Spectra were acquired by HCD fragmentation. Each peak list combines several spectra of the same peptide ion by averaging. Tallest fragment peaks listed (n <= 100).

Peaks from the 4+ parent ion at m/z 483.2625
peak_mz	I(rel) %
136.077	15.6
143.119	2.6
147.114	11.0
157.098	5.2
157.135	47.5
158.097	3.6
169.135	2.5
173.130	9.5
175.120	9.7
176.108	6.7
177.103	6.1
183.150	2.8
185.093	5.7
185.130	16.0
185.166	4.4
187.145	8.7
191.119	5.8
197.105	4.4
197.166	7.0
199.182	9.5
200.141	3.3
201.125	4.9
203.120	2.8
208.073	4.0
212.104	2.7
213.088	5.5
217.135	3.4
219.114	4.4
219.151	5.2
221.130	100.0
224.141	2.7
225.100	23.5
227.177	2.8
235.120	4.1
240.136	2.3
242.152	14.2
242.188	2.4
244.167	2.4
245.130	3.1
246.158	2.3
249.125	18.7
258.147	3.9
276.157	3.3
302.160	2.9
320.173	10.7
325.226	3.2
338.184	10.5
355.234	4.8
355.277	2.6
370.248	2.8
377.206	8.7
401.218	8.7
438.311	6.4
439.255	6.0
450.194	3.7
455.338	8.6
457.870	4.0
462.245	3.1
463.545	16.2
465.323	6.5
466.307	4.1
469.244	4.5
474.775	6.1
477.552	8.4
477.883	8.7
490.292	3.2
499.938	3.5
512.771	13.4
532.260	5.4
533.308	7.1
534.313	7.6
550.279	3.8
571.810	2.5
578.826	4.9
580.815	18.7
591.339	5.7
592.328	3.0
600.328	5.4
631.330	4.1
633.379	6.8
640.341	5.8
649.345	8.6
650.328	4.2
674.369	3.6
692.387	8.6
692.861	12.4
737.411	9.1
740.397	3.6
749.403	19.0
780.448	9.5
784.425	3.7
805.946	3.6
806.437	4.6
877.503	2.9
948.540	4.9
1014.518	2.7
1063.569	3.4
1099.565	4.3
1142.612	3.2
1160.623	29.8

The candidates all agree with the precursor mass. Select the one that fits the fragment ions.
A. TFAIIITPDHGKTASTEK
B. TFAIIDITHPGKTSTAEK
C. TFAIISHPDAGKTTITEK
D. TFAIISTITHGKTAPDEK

C - TFAIISHPDAGKTTITEK. Count of matched b and y ions: 10 for A, 9 for B, 20 for C and 14 for D.

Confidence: very high
Peak assignments:
| m/z | ion |
|---|---|
| 147.114 | y1+ |
| 157.135 | AI-CO internal |
| 173.130 | IS-CO internal |
| 185.093 | PD-CO internal |
| 185.130 | AI internal |
| 191.119 | FA-CO internal |
| 197.105 | SH-CO internal |
| 199.182 | II-CO internal |
| 201.125 | IS internal |
| 213.088 | PD internal |
| 219.114 | FA internal |
| 221.130 | a2+ |
| 225.100 | SH internal |
| 227.177 | II internal |
| 235.120 | HP internal |
| 249.125 | b2+ |
| 258.147 | y2-H2O+ |
| 276.157 | y2+ |
| 338.184 | y6-NH3++ |
| 377.206 | y3+ |
| 439.255 | y8++ |
| 462.245 | y13+++ |
| 469.244 | PDAGK internal |
| 474.775 | y9++ |
| 490.292 | y4+ |
| 499.938 | y14+++ |
| 571.810 | y11-H2O++ |
| 580.815 | y11++ |
| 591.339 | y5+ |
| 640.341 | y12-H2O++ |
| 649.345 | y12++ |
| 692.387 | y6+ |
| 692.861 | y13++ |
| 740.397 | y14-H2O++ |
| 749.403 | y14++ |
| 805.946 | y15++ |
| 806.437 | y15++ isotope |
| 877.503 | y8+ |
| 948.540 | y9+ |
| 1063.569 | y10+ |
| 1142.612 | y11-H2O+ |
| 1160.623 | y11+ |